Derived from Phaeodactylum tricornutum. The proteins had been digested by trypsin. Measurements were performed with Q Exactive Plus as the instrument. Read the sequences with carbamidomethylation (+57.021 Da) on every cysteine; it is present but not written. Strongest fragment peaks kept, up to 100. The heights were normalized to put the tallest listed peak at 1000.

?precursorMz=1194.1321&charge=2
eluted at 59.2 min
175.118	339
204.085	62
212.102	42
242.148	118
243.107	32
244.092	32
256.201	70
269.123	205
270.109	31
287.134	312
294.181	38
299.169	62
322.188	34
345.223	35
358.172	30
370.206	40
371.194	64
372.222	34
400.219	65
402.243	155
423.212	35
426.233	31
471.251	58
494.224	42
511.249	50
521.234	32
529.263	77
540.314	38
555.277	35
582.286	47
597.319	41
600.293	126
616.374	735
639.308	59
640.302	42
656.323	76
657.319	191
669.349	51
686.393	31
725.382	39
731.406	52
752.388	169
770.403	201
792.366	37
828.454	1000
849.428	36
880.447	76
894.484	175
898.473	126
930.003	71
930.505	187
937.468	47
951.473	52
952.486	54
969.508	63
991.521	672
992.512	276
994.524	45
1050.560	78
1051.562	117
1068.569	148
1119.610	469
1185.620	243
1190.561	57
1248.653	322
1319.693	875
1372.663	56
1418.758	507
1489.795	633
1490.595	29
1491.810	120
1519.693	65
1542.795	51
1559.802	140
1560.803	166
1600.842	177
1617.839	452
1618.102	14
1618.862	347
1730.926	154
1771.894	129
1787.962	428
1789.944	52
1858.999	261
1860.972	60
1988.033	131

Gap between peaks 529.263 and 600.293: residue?
The peaks are 71.030 apart, matching alanine (A) with residue mass 71.037.

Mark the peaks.
828.45 (y8); 1319.69 (y12); 616.37 (y6); 991.52 (y9); 1489.80 (y14); 1418.76 (y13); 1119.61 (y10); 1617.84 (y15); 1787.96 (y17); 175.12 (y1); 1248.65 (y11); 287.13 (b3); 1859.00 (y18); 1185.62 (parent-NH3^2); 269.12 (b3-H2O); 770.40 (b8); 657.32 (b7); 1600.84 (y15-NH3); 894.48 (y17^2); 752.39 (b8-H2O); 1560.80 (b15 M+1); 402.24 (y4); 1730.93 (y16); 1068.57 (b11); 1559.80 (b15); 1988.03 (y19); 1771.89 (b17); 600.29 (b6); 898.47 (b9); 242.15 (int QL); 1050.56 (b11-H2O); 529.26 (b5); 880.45 (b9-H2O); 930.00 (y18^2); 400.22 (b4); 371.19 (int QLE); 969.51 (b10); 299.17 (int GLQ); 639.31 (b7-H2O); 952.49 (b10-NH3); 951.47 (b10-H2O); 731.41 (y7); 1542.80 (b15-NH3); 511.25 (b5-H2O); 582.29 (b6-H2O); 994.52 (y19^2); 640.30 (b7-NH3); 370.21 (int AGLQ); 345.22 (y3); 555.28 (int PDTLGA); 372.22 (a4); 270.11 (b3-NH3)

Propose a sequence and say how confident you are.
* GTQLEAGLQAVAEKYPDTLGAVR (prob. 99%)

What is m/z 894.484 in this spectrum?
Ion: y17^2. m/z: 894.484. Corresponds to the last 17 residues (GLQAVAEKYPDTLGAVR), charge 2+.

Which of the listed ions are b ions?
b3, b4, b5, b6, b7, b8, b9, b10, b11, b15 and b17.

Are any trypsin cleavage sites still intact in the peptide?
Number missed: 1, directly after K14.

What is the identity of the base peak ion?
The peak at m/z 828.454 is assigned to y8, which represents the last 8 residues (PDTLGAVR), charge 1+.